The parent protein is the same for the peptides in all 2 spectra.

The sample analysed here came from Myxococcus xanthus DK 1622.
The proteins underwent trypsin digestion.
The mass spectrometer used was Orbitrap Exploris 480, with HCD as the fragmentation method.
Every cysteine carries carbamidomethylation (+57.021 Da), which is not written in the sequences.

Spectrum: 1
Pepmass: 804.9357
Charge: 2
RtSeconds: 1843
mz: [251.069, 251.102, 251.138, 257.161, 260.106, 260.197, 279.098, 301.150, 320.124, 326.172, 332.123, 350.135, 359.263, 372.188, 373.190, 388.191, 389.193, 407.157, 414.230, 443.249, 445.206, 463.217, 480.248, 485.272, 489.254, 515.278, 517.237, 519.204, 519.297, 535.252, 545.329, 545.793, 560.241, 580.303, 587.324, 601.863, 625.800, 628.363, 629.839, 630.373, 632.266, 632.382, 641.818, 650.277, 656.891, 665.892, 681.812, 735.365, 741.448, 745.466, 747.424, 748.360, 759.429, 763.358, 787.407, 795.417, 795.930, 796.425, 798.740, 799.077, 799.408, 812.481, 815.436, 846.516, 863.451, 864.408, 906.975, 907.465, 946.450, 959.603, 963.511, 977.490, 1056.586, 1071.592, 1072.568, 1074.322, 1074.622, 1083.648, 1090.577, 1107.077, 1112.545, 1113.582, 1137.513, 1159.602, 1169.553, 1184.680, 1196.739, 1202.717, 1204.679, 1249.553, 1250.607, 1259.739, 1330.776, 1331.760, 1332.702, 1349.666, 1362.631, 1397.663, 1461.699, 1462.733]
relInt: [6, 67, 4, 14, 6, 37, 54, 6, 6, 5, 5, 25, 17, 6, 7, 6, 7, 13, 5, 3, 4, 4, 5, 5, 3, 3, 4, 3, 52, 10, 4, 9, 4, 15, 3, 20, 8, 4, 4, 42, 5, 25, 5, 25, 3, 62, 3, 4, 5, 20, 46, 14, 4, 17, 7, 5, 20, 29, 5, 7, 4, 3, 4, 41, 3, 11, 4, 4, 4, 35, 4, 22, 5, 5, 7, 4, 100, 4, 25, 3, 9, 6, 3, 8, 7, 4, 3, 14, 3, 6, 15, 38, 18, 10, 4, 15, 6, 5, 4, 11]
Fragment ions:
251.102	a2
257.161	internal-AGK
260.106	internal-CV
260.197	y2
279.098	b2
301.150	internal-GKD
332.123	b3-H2O
350.135	b3
359.263	y3
372.188	internal-AGKD
373.190	internal-ICV
407.157	b4
443.249	internal-DLTL
480.248	b9-H2O++
489.254	b9++
517.237	b5-H2O
519.297	y4
535.252	b5
545.793	b10++
601.863	y10++
630.373	y11++
632.266	b6-H2O
632.382	y5
650.277	b6
656.891	y12-H2O++
665.892	y12++
735.365	a7
745.466	y6
747.424	y13++
763.358	b7
795.930	prec-H2O++
796.425	prec-NH3++
846.516	y7
864.408	b8
959.603	y8
977.490	b9
1072.568	b10-H2O
1074.622	y9
1090.577	b10
1202.717	y10
1250.607	b11
1259.739	y11
1330.776	y12
1349.666	b12
Best candidate: DYAGKDLTLICVLK
Chance of being right: 99%

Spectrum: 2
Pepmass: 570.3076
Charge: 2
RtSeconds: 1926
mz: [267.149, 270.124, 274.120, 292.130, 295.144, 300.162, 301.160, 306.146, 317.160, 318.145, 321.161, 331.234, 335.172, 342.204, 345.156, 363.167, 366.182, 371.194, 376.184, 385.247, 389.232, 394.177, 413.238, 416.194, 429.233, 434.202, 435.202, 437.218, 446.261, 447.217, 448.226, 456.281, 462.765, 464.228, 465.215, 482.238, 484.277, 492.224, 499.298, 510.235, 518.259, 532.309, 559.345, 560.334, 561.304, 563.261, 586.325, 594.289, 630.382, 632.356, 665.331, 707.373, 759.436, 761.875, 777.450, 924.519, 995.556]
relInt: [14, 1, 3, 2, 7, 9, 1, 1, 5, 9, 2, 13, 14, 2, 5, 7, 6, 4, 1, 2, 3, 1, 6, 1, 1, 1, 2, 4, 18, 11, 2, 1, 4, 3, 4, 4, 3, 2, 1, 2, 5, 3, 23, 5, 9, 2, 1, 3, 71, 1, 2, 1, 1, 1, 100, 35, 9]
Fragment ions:
267.149	internal-FF-CO
295.144	internal-FF
306.146	internal-SAF
331.234	y3
335.172	a4
342.204	internal-IDL
345.156	b4-H2O
363.167	b4
366.182	internal-AFF
389.232	y7++
413.238	internal-AIDL
429.233	y4-NH3
437.218	internal-AFFA
446.261	y4
462.765	y8++
482.238	a5
492.224	b5-H2O
510.235	b5
559.345	y5
561.304	prec-H2O++
563.261	b6-H2O
630.382	y6
759.436	y7-H2O
777.450	y7
924.519	y8
995.556	y9
Best candidate: GSAFFAIDLAK
Chance of being right: 99%

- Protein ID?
  Hypoxanthine phosphoribosyltransferase (hpt, Q1D299).

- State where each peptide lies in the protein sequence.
  DYAGKDLTLICVLK (31-44), GSAFFAIDLAK (45-55).

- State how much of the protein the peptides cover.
  Residues covered: 25; residues in the protein: 177; coverage: 14%.